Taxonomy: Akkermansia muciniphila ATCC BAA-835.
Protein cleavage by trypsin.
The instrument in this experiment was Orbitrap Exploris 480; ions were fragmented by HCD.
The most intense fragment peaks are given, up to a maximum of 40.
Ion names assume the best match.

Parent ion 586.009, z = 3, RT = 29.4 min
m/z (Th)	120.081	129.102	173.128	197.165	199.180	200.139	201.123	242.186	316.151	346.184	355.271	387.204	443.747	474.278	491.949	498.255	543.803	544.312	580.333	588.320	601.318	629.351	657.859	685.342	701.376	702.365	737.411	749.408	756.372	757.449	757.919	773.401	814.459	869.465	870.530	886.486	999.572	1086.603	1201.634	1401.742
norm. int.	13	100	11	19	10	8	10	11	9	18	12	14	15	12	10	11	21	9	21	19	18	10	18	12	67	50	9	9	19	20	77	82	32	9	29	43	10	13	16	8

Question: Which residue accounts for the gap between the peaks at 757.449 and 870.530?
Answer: Taking the difference yields 113.081, in agreement with leucine or isoleucine (L/I), residue mass 113.084.

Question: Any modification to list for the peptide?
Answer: No modification to report.

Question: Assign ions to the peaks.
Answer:
346.184 → y_3 +NGR
474.278 → y_4 +K
588.320 → y_5 +N
702.365 → y_6 +N
773.401 → y_7 +A
387.204 → y_7²⁺
886.486 → y_8 +L
443.747 → y_8²⁺
999.572 → y_9 +L
1086.603 → y_10 +S
543.803 → y_10²⁺
1201.634 → y_11 +D
601.318 → y_11²⁺
657.859 → y_12²⁺ +L
1401.742 → y_13 +S
701.376 → y_13²⁺
757.919 → y_14²⁺ +I
814.459 → y_15²⁺ +L
242.186 → b_2 +KL
355.271 → b_3 +I
757.449 → b_7
870.530 → b_8 +L
685.342 → y_6-NH3
756.372 → y_7-NH3
869.465 → y_8-NH3
749.408 → y_14-NH3²⁺
580.333 → precursor-NH3³⁺
173.128 → int IS-CO
201.123 → int IS
316.151 → int SLD

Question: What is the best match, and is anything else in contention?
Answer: KLISLDSLLANNKNGR
Conf.: 99%
Other contenders: -

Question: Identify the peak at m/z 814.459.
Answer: Peak at m/z 814.459, assigned y_15²⁺: the last 15 residues (LISLDSLLANNKNGR), charge 2+.

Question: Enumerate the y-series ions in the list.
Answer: y3, y4, y5, y6, y7, y8, y9, y10, y11, y12, y13, y14 and y15.

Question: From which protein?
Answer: Verru_Chthon cassette protein A (Amuc_0172, B2ULX2), residues 281 to 296.

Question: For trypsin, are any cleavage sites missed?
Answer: 2 in total, after K1 and K13.